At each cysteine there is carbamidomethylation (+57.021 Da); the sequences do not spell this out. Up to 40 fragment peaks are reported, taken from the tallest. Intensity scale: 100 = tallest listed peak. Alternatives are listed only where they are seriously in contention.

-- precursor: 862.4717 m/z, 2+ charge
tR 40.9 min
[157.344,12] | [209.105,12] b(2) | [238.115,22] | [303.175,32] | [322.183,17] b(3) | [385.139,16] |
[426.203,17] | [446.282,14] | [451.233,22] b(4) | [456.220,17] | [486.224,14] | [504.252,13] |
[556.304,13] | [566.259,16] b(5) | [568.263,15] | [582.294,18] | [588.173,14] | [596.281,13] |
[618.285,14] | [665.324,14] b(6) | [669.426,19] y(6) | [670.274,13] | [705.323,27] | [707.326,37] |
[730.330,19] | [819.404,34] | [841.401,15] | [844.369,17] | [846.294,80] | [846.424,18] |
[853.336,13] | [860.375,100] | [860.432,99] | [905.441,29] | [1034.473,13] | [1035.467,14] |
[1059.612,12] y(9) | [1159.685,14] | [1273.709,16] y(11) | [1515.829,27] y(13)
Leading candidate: HAIEDVYNISLPKPK - strong
Mods: none | Molecular formula: C79H126N20O23 | Theoretical neutral mass: 1722.9305 Da | Precursor mass error: -0.9 ppm | Explained intensity: 16% | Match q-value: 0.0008 | Order not shown by the fragments: H1-A2, Y7-I9, S10-K15

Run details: Sample source (organism): Arabidopsis thaliana. The study asks how the kinetochore protein KNL2 is degraded in Arabidopsis and tests the role of the APC/C ubiquitin ligase. Tagged KNL2 was affinity-purified from Arabidopsis suspension cells, and the co-purified proteins were identified by gel-based LC-MS/MS to find interaction partners, including ubiquitin-pathway proteins. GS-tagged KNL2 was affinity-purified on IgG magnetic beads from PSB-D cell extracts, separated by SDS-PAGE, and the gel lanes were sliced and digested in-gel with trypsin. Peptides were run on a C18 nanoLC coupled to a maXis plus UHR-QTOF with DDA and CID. Sample details: extract: IgG bead affinity purification, in-gel tryptic digest. The protease used was trypsin. Measured on maXis.